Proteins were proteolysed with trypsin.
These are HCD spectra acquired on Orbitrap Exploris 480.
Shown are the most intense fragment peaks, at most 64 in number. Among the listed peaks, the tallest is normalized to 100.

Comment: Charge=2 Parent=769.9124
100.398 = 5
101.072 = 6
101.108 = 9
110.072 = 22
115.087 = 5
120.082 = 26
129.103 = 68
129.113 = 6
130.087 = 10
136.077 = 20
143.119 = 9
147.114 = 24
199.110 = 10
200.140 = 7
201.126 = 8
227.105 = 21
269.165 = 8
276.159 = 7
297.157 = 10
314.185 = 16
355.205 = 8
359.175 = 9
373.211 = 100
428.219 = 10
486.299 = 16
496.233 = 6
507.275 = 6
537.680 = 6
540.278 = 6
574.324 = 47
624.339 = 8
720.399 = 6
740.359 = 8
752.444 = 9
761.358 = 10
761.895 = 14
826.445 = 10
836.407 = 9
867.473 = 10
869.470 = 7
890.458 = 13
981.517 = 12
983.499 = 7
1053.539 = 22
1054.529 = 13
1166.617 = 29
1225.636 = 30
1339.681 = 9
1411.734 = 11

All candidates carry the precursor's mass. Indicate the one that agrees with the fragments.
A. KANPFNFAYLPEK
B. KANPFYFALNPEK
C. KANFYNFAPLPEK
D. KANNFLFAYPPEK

A - KANPFNFAYLPEK.

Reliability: confident
Ion assignments: {"a1": 101.108, "F immonium": 120.082, "y1-H2O": 129.103, "y1-NH3": 130.087, "Y immonium": 136.077, "y1": 147.114, "internal PE-CO": 199.110, "b2": 200.140, "internal PE": 227.105, "y2": 276.159, "b3-NH3": 297.157, "b3": 314.185, "y3-H2O": 355.205, "internal NPF": 359.175, "y3": 373.211, "y4": 486.299, "y6": 720.399, "y7": 867.473, "b8": 890.458, "y8": 981.517, "b9": 1053.539, "b10": 1166.617, "y10": 1225.636, "y11": 1339.681}